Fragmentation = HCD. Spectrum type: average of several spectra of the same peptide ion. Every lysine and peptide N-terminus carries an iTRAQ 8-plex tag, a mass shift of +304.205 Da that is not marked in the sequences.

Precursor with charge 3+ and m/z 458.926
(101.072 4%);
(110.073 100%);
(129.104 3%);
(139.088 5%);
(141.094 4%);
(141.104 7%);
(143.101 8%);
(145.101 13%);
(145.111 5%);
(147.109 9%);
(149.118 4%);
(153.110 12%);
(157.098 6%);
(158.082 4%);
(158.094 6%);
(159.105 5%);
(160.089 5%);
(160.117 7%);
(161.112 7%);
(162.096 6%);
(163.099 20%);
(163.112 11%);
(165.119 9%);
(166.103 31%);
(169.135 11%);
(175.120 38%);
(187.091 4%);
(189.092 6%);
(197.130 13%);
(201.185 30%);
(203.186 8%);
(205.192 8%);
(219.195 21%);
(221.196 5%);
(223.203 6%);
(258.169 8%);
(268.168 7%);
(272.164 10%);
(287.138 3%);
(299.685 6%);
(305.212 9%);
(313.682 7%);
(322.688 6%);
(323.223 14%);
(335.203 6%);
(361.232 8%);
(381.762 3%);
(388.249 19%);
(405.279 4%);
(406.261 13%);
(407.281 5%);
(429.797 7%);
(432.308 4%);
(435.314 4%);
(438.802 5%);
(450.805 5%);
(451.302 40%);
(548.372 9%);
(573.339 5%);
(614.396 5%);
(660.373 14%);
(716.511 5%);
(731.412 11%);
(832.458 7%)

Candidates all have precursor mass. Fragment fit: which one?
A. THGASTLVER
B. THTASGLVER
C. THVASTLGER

THTASGLVER (B).

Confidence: 0.99
Assigned peaks:
y1	175.120
y5	573.339
y6	660.373
y7	731.412
y8	832.458
b1	406.261
b2²⁺	272.164
b3²⁺	322.688
y1-NH3	158.094
y2-NH3	287.138
b3-H2O²⁺	313.682
imm(H)	110.073
tag ion	305.212